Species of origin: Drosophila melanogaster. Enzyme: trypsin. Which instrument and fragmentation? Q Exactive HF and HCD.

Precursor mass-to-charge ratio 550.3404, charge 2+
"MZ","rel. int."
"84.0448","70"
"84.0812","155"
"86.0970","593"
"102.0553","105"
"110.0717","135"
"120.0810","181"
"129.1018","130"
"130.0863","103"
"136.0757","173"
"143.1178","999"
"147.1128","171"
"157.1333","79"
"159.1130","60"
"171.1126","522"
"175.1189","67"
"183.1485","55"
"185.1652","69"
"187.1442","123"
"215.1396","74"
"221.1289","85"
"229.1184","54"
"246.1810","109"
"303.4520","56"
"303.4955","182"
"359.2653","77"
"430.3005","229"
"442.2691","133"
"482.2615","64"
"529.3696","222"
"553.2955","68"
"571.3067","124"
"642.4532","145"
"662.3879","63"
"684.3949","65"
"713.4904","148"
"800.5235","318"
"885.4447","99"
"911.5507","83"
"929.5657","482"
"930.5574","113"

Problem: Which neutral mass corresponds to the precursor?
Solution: Computed: 1098.666 Da. Method: (m/z − 1.00728) × 2.

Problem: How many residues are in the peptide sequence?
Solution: Its length is 11 residues.

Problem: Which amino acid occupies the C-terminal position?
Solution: Lysine (K)

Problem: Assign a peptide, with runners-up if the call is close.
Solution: AVESALVAIVK
Est. probability: 0.99

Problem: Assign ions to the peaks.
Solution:
E-H2O immonium: 84.0448
K-NH3 immonium: 84.0812
L/I immonium: 86.0970
E immonium: 102.0553
y1-H2O+: 129.1018
y1-NH3+: 130.0863
a2+: 143.1178
y1+: 147.1128
b2+: 171.1126
internal VE: 229.1184
y2+: 246.1810
y3+: 359.2653
y4+: 430.3005
y5+: 529.3696
b6-H2O+: 553.2955
b6+: 571.3067
y6+: 642.4532
y7+: 713.4904
y8+: 800.5235
y9-H2O+: 911.5507
y9+: 929.5657

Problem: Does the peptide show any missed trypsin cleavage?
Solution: Missed sites: 0.

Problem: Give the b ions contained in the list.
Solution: b2 and b6.